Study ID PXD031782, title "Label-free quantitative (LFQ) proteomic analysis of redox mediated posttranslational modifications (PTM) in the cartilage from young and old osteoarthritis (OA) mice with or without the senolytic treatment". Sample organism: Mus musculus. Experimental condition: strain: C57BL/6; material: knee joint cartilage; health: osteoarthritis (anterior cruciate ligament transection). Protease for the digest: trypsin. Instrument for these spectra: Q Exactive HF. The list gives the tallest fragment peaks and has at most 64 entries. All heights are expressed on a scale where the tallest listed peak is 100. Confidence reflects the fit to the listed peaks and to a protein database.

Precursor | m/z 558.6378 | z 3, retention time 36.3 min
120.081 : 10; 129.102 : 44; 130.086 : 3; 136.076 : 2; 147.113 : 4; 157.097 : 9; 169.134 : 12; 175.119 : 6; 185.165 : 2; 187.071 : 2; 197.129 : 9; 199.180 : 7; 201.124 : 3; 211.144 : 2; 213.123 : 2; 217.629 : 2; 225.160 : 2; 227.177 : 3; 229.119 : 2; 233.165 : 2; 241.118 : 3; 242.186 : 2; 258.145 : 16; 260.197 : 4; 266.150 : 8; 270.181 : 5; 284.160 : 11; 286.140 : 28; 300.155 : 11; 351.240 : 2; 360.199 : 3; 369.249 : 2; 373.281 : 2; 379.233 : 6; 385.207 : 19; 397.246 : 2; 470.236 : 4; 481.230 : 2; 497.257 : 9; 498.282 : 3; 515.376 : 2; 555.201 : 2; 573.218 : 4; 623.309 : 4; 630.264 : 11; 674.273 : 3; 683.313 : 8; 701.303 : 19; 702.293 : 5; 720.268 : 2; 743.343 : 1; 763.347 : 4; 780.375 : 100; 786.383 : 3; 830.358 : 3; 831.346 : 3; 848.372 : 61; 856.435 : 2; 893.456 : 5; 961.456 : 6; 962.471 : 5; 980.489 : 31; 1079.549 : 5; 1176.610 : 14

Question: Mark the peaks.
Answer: y1 +R 175.12; y3 +GQ 360.20; y4 +H 497.26; y6 +GE 683.31; y7 +P 780.38; y8 +L 893.46; y9 +S 980.49; y10 +V 1079.55; y11 +P 1176.61; b1 +[Carbamidomethyl]-V 157.10; b2 +E 286.14; b3 +V 385.21; y7-NH3 763.35; y9-H2O 962.47; a1 129.10; a2 258.15; int PV-CO 169.13; int GE 187.07; int PV 197.13; int SL 201.12; int LP 211.14; int EV 229.12; int PVS-H2O 266.15; int PVS 284.16; int LPVS 397.25

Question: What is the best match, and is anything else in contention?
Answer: [Carbamidomethyl]-VEVLPVSLPGEHGQR
Chance of being right: 0.90
Competing matches: none in contention

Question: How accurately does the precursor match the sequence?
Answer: +1.1 ppm, based on a calculated m/z of 558.6372.